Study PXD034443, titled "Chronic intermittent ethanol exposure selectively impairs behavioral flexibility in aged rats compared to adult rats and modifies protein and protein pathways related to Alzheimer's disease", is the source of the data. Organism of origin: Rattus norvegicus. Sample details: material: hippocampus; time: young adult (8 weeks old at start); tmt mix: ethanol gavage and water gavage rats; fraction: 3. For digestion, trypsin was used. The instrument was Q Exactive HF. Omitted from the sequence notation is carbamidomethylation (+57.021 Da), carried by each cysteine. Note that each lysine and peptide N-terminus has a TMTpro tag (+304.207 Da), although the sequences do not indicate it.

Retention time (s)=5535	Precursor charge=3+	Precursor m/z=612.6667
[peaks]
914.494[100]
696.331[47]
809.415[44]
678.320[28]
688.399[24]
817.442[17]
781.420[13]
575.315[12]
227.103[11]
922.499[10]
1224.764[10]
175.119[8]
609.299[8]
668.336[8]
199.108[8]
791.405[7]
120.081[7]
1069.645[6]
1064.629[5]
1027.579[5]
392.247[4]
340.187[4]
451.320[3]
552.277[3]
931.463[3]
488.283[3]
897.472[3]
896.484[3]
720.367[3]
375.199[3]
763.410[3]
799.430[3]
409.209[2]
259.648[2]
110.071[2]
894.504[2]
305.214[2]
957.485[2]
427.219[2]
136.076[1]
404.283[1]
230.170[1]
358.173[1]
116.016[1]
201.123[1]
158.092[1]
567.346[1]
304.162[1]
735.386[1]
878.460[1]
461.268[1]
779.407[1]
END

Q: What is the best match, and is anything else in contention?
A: SCGSLLPELSLAER
Confidence in the match: very high

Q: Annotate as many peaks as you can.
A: 175.119 y1, 304.162 y2, 375.199 y3, 488.283 y4, 575.315 y5, 688.399 y6, 817.442 y7, 914.494 y8, 1027.579 y9, 392.247 b1, 552.277 b2, 609.299 b3, 696.331 b4, 809.415 b5, 922.499 b6, 158.092 y1-NH3, 358.173 y3-NH3, 799.430 y7-H2O, 896.484 y8-H2O, 897.472 y8-NH3, 678.320 b4-H2O, 791.405 b5-H2O, 668.336 a4, 781.420 a5, 894.504 a6, 199.108 internal-PE-CO, 201.123 internal-SL, 227.103 internal-PE, 340.187 internal-LPE, 427.219 internal-PELS, 305.214 whole tag

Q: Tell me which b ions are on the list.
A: b1, b2, b3, b4, b5 and b6.

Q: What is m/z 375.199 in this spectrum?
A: The m/z 375.199 peak is y3, meaning the last 3 residues (AER), charge 1+.

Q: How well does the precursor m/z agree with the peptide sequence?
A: The calculated m/z comes out at 612.6667, for an error of 0.0 ppm.

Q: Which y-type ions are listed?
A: y1, y2, y3, y4, y5, y6, y7, y8 and y9.